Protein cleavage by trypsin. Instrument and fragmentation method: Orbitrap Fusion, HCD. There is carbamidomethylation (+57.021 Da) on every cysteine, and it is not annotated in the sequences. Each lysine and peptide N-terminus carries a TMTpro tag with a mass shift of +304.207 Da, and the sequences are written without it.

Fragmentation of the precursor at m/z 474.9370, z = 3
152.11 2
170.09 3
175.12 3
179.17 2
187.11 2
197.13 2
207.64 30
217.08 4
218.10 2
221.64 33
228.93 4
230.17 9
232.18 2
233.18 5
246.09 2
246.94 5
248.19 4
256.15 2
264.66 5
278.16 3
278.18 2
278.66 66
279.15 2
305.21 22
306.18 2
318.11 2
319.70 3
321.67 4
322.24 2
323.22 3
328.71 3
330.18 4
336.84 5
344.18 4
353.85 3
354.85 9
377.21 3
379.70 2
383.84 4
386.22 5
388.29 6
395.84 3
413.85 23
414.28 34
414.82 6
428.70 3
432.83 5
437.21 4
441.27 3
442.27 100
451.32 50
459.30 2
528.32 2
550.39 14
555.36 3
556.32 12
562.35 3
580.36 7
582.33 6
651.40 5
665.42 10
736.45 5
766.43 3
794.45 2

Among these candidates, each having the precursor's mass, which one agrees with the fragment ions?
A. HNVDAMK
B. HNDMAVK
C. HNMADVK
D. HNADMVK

C: HNMADVK. The b and y ions that match come to 5 for A, 7 for B, 11 for C and 7 for D.

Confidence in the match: 0.98
Peak identities: 451.32 [y1 +K], 550.39 [y2 +V], 665.42 [y3 +D], 736.45 [y4 +A], 442.27 [b1 +H], 221.64 [b1^2+], 556.32 [b2 +N], 278.66 [b2^2+], 344.18 [b3^2+ +M], 379.70 [b4^2+ +A], 437.21 [b5^2+ +D], 428.70 [b5-NH3^2+], 414.28 [a1], 528.32 [a2], 218.10 [int NM-CO], 246.09 [int NM], 318.11 [int MAD], 305.21 [whole tag]